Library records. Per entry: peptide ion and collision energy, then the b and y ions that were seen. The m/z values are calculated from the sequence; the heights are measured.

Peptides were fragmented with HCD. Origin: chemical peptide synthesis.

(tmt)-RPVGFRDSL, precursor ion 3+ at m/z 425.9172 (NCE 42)
694.35; 999 y6
193.64; 533 b1 2+
393.74; 466 b5 2+
132.10; 433 y1
320.21; 400 b4 2+
890.47; 366 y8
386.27; 200 b1
219.13; 183 y2
793.42; 183 y7
490.26; 166 y4
637.33; 166 y5
786.48; 117 b5
639.41; 100 b4
471.80; 83 b6 2+
291.70; 67 b3 2+
242.17; 50 b2 2+
529.31; 33 b7 2+

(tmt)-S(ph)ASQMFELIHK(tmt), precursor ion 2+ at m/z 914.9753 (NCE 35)
513.33; 999 y2
376.28; 689 y1
626.42; 270 y3
739.50; 180 y4
1015.61; 150 y6
397.17; 140 b1
868.55; 110 y5
1146.65; 80 y7
1361.74; 60 y9
1432.78; 60 y10
683.30; 50 b4
814.34; 50 b5
1090.45; 50 b7
1203.53; 50 b8
1316.62; 30 b9
961.41; 20 b6
1274.71; 20 y8

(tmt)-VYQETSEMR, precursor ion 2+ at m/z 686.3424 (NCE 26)
306.16; 999 y2
1066.53; 809 b7
1043.45; 460 y8
329.24; 400 b1
175.12; 270 y1
749.40; 260 b4
623.28; 240 y5
1197.57; 160 b8
492.30; 130 b2
850.45; 110 b5
880.38; 110 y7
620.36; 100 b3
937.48; 100 b6
752.32; 80 y6
522.23; 40 y4
435.20; 20 y3

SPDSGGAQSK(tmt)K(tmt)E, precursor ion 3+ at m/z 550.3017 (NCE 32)
732.91; 999 y10 2+
675.39; 879 y9 2+
631.88; 579 y8 2+
603.37; 300 y7 2+
539.34; 200 y5 2+
300.12; 160 b3
574.86; 140 y6 2+
185.09; 130 b2
475.31; 130 y4 2+
505.32; 70 y2
431.79; 60 y3 2+
781.43; 40 y11 2+
387.15; 30 b4

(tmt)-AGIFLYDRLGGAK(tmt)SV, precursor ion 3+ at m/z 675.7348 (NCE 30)
508.82; 999 y8 2+
747.46; 266 y6
583.33; 250 b8 2+
1009.56; 233 b7
731.47; 216 b5
301.21; 166 b1
618.38; 166 b4
471.31; 150 b3
860.54; 150 y7
863.00; 117 y14 2+
690.43; 100 y5
777.95; 100 y12 2+
562.38; 67 y3
647.87; 67 y10 2+
894.53; 67 b6
358.23; 50 b2
566.34; 50 y9 2+
639.87; 50 b9 2+
704.41; 50 y11 2+
205.12; 33 y2
374.23; 33 y6 2+
633.41; 33 y4
668.38; 33 b10 2+
834.49; 33 y13 2+
430.77; 17 y7 2+

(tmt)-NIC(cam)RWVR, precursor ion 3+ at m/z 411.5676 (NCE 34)
175.12; 999 y1
344.21; 982 b1
387.22; 827 b4 2+
460.27; 689 y3
457.30; 672 b2
480.26; 344 b5 2+
529.79; 344 b6 2+
274.19; 293 y2
445.24; 121 y6 2+
617.33; 103 b3
388.70; 69 y5 2+
308.69; 52 y4 2+
230.64; 17 y3 2+
773.43; 17 b4

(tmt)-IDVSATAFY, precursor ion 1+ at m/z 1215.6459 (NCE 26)
887.50; 999 b7
1034.57; 999 b8
816.47; 669 b6
715.42; 480 b5
458.28; 390 b2
557.35; 360 b3
644.38; 330 b4
343.25; 130 b1

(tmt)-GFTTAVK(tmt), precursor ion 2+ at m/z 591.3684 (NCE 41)
376.28; 999 y1
707.39; 609 b5
475.34; 440 y2
636.36; 400 b4
287.19; 350 b1
806.46; 320 b6
434.26; 260 b2
647.43; 250 y4
546.38; 230 y3
535.31; 200 b3
748.48; 160 y5